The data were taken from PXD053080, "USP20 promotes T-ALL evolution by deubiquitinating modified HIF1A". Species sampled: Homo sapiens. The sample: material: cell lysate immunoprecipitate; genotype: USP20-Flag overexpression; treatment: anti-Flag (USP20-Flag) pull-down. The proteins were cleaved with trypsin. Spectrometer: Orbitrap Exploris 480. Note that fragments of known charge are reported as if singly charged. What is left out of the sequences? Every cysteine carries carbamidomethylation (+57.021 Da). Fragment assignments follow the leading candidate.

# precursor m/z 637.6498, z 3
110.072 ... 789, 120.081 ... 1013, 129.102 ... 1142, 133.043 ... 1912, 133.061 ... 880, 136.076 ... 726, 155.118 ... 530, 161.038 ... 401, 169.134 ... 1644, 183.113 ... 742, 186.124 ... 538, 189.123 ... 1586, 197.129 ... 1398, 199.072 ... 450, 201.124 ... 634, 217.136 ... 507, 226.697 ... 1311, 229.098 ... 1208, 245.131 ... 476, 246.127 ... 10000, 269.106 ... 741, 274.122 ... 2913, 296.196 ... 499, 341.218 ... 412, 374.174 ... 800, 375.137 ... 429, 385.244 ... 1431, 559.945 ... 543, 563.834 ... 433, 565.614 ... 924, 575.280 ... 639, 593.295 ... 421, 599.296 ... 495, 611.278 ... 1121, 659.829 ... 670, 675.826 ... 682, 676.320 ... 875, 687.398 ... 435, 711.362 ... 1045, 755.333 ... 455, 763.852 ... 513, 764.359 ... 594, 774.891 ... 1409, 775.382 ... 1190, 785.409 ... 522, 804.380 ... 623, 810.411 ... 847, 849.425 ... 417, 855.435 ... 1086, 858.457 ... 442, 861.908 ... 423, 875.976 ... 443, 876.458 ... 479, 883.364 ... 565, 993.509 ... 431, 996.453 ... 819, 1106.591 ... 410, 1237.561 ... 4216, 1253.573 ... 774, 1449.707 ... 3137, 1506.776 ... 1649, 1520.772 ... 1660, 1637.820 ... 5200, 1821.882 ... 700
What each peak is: 189.123 [y2], 385.244 [y4], 1506.776 [y13], 1637.820 [y14], 274.122 [b2], 763.852 [b12(2+)], 861.908 [b14(2+)], 1821.882 [b15], 810.411 [y14-H2O(2+)], 755.333 [b12-NH3(2+)], 133.043 [a1], 246.127 [a2], 296.196 [int. PVV], 110.072 [immonium H], 764.359 [b12(2+) iso1]
Ranked matches:
  CLMDQLHEELKEPVVA | 0.55
  none of these | 0.45